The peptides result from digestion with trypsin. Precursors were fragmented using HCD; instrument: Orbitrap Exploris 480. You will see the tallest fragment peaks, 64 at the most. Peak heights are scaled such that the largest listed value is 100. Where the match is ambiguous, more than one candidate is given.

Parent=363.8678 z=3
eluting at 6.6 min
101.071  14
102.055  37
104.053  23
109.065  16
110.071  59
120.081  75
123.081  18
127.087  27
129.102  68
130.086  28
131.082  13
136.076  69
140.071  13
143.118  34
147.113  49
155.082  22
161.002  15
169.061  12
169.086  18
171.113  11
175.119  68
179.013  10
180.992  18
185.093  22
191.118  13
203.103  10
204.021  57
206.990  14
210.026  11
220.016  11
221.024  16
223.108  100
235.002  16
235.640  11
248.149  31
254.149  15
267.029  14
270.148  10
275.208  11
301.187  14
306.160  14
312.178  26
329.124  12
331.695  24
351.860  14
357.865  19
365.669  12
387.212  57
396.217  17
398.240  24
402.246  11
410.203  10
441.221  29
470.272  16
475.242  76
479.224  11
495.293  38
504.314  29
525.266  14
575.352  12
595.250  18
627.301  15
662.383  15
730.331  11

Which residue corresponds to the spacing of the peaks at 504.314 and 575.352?
The peaks are 71.038 apart, matching alanine (A) with residue mass 71.037.

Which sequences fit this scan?
QGIESATQKK - secure, 99%

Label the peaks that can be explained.
101.071 a1 | 102.055 imm. E | 129.102 y1-H2O | 130.086 y1-NH3 | 147.113 y1 | 169.061 b2-NH3 | 275.208 y2 | 331.695 y6²⁺ | 357.865 p-H2O³⁺ | 387.212 y7-H2O²⁺ | 396.217 y7²⁺ | 410.203 b4-H2O | 504.314 y4 | 575.352 y5 | 662.383 y6

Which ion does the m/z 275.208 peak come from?
Peak at m/z 275.208, assigned y2: the last 2 residues (KK), charge 1+.

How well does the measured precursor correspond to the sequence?
With a calculated m/z of 363.8681, the error comes to -0.9 ppm.

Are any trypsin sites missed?
1, namely after K9.